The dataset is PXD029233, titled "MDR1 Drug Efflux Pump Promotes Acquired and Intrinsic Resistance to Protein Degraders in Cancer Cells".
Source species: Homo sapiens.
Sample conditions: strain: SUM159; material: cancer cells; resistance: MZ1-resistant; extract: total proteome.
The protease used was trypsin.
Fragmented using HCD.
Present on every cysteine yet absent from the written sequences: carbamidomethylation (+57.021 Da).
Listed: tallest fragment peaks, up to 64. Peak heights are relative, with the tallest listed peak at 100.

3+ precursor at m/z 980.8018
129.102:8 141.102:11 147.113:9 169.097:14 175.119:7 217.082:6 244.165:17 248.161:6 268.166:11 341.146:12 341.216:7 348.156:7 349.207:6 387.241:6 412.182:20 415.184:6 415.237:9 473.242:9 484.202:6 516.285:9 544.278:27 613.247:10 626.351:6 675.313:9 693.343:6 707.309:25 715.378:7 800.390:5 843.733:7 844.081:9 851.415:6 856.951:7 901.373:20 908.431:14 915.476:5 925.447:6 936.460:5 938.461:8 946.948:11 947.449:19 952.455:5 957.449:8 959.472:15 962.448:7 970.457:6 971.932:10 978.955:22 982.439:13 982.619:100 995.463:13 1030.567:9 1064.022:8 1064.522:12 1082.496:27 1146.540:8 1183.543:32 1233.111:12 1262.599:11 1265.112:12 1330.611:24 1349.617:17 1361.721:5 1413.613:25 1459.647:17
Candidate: APQDPASM(ox)PCTRPPSAPHYLTAVGM(ox)GAK (tentative)
Neutral mass: 2939.384 Da
Fragment matches:
  129.102 y1-H2O+
  141.102 a2+
  147.113 y1+
  169.097 b2+
  412.182 b4+
  1064.022 y20++
  1064.522 y20++ 13C
  1146.540 b21++
  1233.111 y24-CH4SO++
  1265.112 y24++